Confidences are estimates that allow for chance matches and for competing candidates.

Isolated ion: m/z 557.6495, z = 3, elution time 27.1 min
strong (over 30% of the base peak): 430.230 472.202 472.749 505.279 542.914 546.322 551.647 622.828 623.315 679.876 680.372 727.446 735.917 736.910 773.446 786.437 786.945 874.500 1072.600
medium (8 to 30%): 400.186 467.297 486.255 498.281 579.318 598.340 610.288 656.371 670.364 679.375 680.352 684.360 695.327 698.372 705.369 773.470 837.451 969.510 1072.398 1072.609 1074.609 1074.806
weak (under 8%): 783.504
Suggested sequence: VTLLGDPTTVQAEAKK, confident
Modifications: none; Molecular formula: C73H127N19O25; Precursor error: +1.0 ppm; Backbone bonds with an ion: 8 of 15; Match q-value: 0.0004; Species: Chlamydomonas reinhardtii; Stretches of unproven order: G5-D6, P7-T8, V10-Q11, A12-K16
Ions assigned: y5 = 546.322 | y7 = 773.446 | y8 = 874.500 | y10 = 1072.600 | y12++ = 622.828 | y13++ = 679.375 | y14++ = 735.917 | y15++ = 786.437 | y6-H2O = 656.371 | y13-H2O++ = 670.364 | prec-H2O+++ = 551.647 | QAEA internal = 400.186 | TTVQ internal = 430.230 | y15++ isotope = 786.945

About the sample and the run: The biological source of the sample is Chlamydomonas reinhardtii. The sample: material: purified mitochondria; extract: immunoprecipitation eluate. Digestion protease: trypsin. Run on Q Exactive.